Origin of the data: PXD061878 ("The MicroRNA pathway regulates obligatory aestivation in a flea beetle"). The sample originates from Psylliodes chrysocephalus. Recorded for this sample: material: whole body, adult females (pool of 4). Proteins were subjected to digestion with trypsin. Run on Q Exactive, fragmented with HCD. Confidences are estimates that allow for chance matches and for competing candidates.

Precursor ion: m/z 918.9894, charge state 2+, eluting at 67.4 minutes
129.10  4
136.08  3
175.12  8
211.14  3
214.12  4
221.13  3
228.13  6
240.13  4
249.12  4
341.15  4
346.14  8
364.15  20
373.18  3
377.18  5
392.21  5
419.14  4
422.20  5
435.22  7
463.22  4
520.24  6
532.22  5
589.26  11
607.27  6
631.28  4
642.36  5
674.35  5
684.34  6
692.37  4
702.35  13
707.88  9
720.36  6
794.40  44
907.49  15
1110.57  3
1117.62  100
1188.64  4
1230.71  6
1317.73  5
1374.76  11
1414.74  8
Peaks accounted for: 794.40 [y7] | 907.49 [y8] | 1117.62 [y10] | 1230.71 [y11] | 1374.76 [y13] | 249.12 [b2] | 364.15 [b3] | 463.22 [b4] | 520.24 [b5] | 607.27 [b6] | 720.36 [b7] | 129.10 [y1-H2O] | 346.14 [b3-H2O] | 589.26 [b6-H2O] | 702.35 [b7-H2O] | 221.13 [a2] | 435.22 [a4] | 211.14 [internal IP]
Interpretation: FTDVGSIPILPSQSFTK, probability 99%
Calculated monoisotopic mass: 1835.9669 Da
Precursor mass error: -1.5 ppm
Explained intensity: 71%
Source protein: glutamate dehydrogenase [NAD(P)(+)] (PSYICH_LOCUS13718, A0A9P0D849)
Residues: 475-491
Protein's organism: Psylliodes chrysocephalus